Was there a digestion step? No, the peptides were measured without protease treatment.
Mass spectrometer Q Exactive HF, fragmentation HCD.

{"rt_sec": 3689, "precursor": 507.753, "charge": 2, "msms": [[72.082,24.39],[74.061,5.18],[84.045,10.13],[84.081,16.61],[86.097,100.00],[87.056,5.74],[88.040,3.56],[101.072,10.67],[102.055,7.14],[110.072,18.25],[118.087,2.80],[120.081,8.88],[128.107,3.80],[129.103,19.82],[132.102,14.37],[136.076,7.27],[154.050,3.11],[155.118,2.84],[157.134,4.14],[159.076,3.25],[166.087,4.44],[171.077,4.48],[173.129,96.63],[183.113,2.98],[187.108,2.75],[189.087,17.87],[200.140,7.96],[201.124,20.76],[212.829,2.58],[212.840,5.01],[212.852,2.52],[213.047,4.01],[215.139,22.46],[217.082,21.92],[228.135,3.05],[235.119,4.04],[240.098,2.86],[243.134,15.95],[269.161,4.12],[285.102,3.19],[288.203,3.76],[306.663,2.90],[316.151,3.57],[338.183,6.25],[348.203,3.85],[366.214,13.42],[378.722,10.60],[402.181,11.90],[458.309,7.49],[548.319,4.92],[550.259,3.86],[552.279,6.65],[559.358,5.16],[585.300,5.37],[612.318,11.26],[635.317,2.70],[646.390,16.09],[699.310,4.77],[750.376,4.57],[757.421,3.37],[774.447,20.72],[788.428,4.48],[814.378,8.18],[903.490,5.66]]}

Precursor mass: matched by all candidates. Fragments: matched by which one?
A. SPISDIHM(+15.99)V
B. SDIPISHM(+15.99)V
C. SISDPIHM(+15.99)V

C: SISDPIHM(+15.99)V.

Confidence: secure
Identified fragments:
m/z 72.082: immonium V
m/z 86.097: immonium L/I
m/z 88.040: immonium D
m/z 110.072: immonium H
m/z 118.087: y1
m/z 173.129: a2
m/z 183.113: b2-H2O
m/z 201.124: b2
m/z 285.102: HM(+15.99) internal
m/z 306.663: y5++
m/z 338.183: y3-CH4SO
m/z 348.203: PIH internal
m/z 402.181: y3
m/z 548.319: y5-CH4SO
m/z 612.318: y5
m/z 750.376: b7
m/z 814.378: y7
Likely also present: SEVM(+15.99)GEPHL, 2+, precursor 507.74. Ions: y1 132.102, b2 217.082, y2 269.161, b3 316.151, y3 366.214, y5 552.279, y6 699.310